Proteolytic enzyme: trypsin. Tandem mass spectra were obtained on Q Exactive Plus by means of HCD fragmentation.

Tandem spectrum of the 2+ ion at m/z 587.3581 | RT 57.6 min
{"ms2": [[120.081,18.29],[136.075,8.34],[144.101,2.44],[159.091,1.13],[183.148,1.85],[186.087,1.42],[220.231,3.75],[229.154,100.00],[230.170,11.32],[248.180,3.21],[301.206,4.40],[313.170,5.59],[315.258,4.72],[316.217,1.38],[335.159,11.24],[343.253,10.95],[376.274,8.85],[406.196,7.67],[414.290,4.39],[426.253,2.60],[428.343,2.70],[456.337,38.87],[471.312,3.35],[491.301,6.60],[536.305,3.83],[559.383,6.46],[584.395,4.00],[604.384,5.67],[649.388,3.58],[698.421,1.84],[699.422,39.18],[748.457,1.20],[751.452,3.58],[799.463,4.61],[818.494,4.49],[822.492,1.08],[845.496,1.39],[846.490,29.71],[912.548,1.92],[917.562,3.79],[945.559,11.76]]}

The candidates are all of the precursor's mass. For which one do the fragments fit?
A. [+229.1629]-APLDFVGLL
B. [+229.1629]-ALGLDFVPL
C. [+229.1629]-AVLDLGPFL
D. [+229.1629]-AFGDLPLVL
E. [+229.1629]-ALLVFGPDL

B, i.e. [+229.1629]-ALGLDFVPL. Matching the b and y ions to the spectrum gives 1 for A, 8 for B, 1 for C, 1 for D and 2 for E.

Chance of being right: 0.99
Labelled peaks: 120.081: Imm-F, 229.154: y2, 230.170: intact tag, 301.206: b1, 414.290: b2, 471.312: b3, 584.395: b4, 699.422: b5, 818.494: a6, 846.490: b6, 917.562: a7, 945.559: b7